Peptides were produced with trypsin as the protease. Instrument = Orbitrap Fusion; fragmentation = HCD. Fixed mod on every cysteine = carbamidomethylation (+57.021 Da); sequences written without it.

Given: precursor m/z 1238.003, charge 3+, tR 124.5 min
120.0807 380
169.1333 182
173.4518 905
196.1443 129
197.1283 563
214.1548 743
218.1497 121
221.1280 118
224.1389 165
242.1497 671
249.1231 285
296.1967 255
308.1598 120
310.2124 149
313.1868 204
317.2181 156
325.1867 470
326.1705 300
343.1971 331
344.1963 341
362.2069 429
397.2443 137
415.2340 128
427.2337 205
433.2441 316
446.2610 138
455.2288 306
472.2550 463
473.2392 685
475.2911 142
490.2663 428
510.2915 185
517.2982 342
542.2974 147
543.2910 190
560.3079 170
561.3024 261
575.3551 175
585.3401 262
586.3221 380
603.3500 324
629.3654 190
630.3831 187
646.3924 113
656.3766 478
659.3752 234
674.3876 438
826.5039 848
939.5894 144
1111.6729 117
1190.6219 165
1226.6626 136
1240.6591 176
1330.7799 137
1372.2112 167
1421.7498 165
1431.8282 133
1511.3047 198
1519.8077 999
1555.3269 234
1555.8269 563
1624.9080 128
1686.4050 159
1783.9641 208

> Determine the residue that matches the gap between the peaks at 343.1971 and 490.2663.
The residue matching the gap of 147.0692 is phenylalanine (F), residue mass 147.0684.

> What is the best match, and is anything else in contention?
QITFLAPVVTYVMTFFAGTGHTAFATLPVIAEVAK
Estimated confidence: 0.99
Other candidates: none

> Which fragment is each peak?
1519.8077 → y29++
826.5039 → y8
214.1548 → a2
473.2392 → b4-NH3
242.1497 → b2
197.1283 → int. PV
1555.8269 → y30++ 13C
656.3766 → b6-H2O
325.1867 → b3-H2O
472.2550 → b4-H2O
674.3876 → b6
362.2069 → int. ITF
490.2663 → b4
120.0807 → F immonium
586.3221 → b5-NH3
517.2982 → y5
344.1963 → int. ITF-H2O
343.1971 → b3
603.3500 → b5
433.2441 → int. TFLA
326.1705 → b3-NH3
249.1231 → int. TF
585.3401 → b5-H2O
296.1967 → int. PVV
659.3752 → int. PVVTYV
1555.3269 → y30++
1783.9641 → y34-NH3++
1511.3047 → y29-NH3++
630.3831 → y6
510.2915 → int. PVIAE
169.1333 → int. PV-CO
575.3551 → a5
560.3079 → int. PVVTY
1372.2112 → y26++
224.1389 → b2-H2O
1421.7498 → y27++
1190.6219 → y23++
317.2181 → y3
310.2124 → int. LPV
939.5894 → y9
475.2911 → int. ITFL
446.2610 → y4
397.2443 → int. PVVT
1624.9080 → y16
218.1497 → y2
221.1280 → int. TF-CO
1111.6729 → y11
646.3924 → a6

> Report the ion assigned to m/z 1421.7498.
That's y27++ at m/z 1421.7498, in other words the last 27 residues (VTYVMTFFAGTGHTAFATLPVIAEVAK), charge 2+.

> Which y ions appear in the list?
y2, y3, y4, y5, y6, y8, y9, y11, y16, y23, y26, y27, y29 and y30.